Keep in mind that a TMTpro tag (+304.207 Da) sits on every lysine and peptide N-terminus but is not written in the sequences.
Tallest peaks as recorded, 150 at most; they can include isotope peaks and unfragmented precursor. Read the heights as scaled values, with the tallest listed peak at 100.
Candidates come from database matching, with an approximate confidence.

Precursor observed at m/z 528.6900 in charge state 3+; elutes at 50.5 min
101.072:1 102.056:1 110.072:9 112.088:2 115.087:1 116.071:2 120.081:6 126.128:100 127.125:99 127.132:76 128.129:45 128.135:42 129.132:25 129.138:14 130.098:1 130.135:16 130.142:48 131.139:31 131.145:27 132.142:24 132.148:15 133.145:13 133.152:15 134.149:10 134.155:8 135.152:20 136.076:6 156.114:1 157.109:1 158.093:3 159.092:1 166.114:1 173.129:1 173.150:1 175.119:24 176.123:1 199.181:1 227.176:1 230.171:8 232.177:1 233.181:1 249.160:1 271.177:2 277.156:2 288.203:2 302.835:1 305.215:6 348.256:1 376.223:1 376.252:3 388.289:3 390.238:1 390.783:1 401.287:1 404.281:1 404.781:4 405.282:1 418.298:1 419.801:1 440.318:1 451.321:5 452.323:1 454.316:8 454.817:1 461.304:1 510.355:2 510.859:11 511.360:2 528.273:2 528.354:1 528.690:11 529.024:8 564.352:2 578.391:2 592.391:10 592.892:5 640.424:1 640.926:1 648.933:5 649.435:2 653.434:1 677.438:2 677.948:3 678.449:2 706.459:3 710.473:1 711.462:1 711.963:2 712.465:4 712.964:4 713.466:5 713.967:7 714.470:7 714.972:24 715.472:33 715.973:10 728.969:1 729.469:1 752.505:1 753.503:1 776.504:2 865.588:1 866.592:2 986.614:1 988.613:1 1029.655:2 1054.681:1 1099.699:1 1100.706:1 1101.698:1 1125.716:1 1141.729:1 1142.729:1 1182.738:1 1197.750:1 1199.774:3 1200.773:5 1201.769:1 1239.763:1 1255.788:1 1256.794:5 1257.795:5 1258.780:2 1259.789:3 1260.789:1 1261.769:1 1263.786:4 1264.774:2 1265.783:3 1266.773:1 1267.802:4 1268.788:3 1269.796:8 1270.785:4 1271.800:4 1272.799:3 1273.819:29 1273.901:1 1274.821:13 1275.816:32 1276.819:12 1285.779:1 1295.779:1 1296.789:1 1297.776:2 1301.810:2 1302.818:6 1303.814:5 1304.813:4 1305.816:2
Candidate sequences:
* AKVIYLIR | 0.99
Modifications: only the fixed ones
Precursor error: +3.9 ppm
Intensity explained: 67%
Bonds covered: 7 of 7
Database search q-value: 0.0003
Interpreted peaks: 112.088 (Imm-R-NH3), 126.128 (reporter), 127.125 (reporter), 127.132 (reporter), 128.129 (reporter), 128.135 (reporter), 129.132 (reporter), 129.138 (reporter), 130.135 (reporter), 130.142 (reporter), 131.139 (reporter), 131.145 (reporter), 132.142 (reporter), 132.148 (reporter), 133.145 (reporter), 133.152 (reporter), 134.149 (reporter), 134.155 (reporter), 135.152 (reporter), 136.076 (Imm-Y), 157.109 (y1-H2O+), 158.093 (y1-NH3+), 175.119 (y1+), 176.123 (y1+ isotope), 271.177 (y2-NH3+), 288.203 (y2+), 305.215 (intact tag), 348.256 (a1+), 376.223 (int(VIY)), 376.252 (b1+), 390.238 (int(IYL)), 401.287 (y3+), 404.781 (b2++), 405.282 (b2++ isotope), 454.316 (b3++), 454.817 (b3++ isotope), 510.859 (b4++), 511.360 (b4++ isotope), 528.690 (p+++), 529.024 (p+++ isotope), 564.352 (y4+), 592.391 (b5++), 592.892 (b5++ isotope), 640.424 (b6-NH3++), 640.926 (b6-NH3++ isotope), 648.933 (b6++), 649.435 (b6++ isotope), 677.438 (y5+), 776.504 (y6+)

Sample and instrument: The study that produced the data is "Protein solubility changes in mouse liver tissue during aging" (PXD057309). This one is from Mus musculus. The study examines how protein solubility changes in mouse liver with age, profiling soluble and insoluble (insolubilome) protein fractions. Liver tissue fractions from mice of different ages were TMT 18-plex labelled, pooled and fractionated, so each run holds all conditions. Sample details: run type: fraction series; material: liver; fraction: 22. Digestion of the proteins employed trypsin. Acquisition details: instrument Orbitrap Exploris 480, fragmentation HCD.